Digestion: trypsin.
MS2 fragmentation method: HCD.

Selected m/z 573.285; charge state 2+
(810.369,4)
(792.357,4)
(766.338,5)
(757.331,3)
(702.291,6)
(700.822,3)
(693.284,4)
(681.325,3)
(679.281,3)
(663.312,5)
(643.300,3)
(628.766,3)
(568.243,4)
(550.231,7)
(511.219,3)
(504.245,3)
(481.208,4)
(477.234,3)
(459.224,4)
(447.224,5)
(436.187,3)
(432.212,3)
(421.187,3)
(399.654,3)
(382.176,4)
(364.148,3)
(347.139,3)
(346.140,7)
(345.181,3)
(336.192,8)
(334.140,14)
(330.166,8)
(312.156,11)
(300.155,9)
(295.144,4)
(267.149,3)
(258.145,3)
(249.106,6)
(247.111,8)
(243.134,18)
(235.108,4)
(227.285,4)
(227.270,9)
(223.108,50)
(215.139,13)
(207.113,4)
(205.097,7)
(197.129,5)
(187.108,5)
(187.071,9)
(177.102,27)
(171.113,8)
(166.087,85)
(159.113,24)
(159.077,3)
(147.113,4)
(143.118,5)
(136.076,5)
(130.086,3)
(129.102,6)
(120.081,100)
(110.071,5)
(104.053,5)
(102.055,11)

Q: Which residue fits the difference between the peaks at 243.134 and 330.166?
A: Subtraction gives 87.032, which matches the residue mass of serine (S) (87.032).

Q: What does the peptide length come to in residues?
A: 10 amino acid residues.

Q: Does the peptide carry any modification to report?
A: No reportable modification.

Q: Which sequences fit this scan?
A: IESFFGELGF (90%)

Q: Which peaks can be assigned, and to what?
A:
120.081	F immonium
166.087	y1
223.108	y2
243.134	b2
334.140	internal FGE
215.139	a2
102.055	E immonium
312.156	b3-H2O
300.155	internal GEL
187.071	internal GE
171.113	internal LG
330.166	b3
336.192	y3
205.097	y2-H2O
346.140	internal ESF-H2O
663.312	b6-H2O
447.224	y4-H2O
143.118	internal LG-CO
382.176	internal SFF
207.113	internal SF-CO
295.144	internal FF
235.108	internal SF
459.224	b4-H2O
792.357	b7-H2O
481.208	internal FFGE
810.369	b7
159.077	internal GE-CO
504.245	y5-H2O
364.148	internal ESF
267.149	internal FF-CO
477.234	b4
511.219	internal ESFF
681.325	b6

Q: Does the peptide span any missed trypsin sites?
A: No, none.

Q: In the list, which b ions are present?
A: b2, b3, b4, b6 and b7.

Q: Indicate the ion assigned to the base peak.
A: That peak, m/z 120.081, is F immonium: the immonium ion of phenylalanine.

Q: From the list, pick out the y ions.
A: y1, y2 and y3.